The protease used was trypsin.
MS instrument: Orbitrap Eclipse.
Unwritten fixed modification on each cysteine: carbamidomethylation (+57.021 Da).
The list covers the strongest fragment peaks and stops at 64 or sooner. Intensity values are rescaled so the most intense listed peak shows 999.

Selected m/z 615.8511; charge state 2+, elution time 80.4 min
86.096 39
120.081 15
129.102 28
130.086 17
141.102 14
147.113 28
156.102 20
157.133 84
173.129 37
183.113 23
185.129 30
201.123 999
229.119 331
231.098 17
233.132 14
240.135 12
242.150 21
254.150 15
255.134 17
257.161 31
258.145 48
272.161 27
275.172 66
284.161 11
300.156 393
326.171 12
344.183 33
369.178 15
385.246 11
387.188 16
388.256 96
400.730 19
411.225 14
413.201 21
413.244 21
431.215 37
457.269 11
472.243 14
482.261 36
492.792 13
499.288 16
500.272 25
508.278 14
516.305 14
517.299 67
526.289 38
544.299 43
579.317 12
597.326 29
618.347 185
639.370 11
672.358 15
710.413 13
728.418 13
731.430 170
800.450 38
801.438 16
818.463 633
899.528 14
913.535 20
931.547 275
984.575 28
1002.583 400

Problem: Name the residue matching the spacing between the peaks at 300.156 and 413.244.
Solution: Difference 113.088, in line with leucine or isoleucine (L/I) (residue mass 113.084).

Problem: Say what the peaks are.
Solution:
147.113  y1 +K
275.172  y2 +Q
388.256  y3 +L
517.299  y4 +E
618.347  y5 +T
731.430  y6 +L
818.463  y7 +S
931.547  y8 +L
1002.583  y9 +A
229.119  b2 +DI
300.156  b3 +A
413.244  b4 +L
500.272  b5 +S
129.102  y1-H2O
130.086  y1-NH3
257.161  y2-H2O
258.145  y2-NH3
499.288  y4-H2O
800.450  y7-H2O
801.438  y7-NH3
400.730  y7-H2O^2+
913.535  y8-H2O
457.269  y8-H2O^2+
984.575  y9-H2O
492.792  y9-H2O^2+
482.261  b5-H2O
201.123  a2
272.161  a3
385.246  a4
157.133  IA-CO internal
185.129  IA internal
231.098  TE internal
242.150  LQ internal
326.171  LTE-H2O internal
344.183  LTE internal
431.215  SLTE internal
472.243  TELQ internal
86.096  imm(L/I)

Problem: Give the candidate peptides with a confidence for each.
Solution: DIALSLTELQK
Estimated confidence: 0.99
Alternative assignments: n/a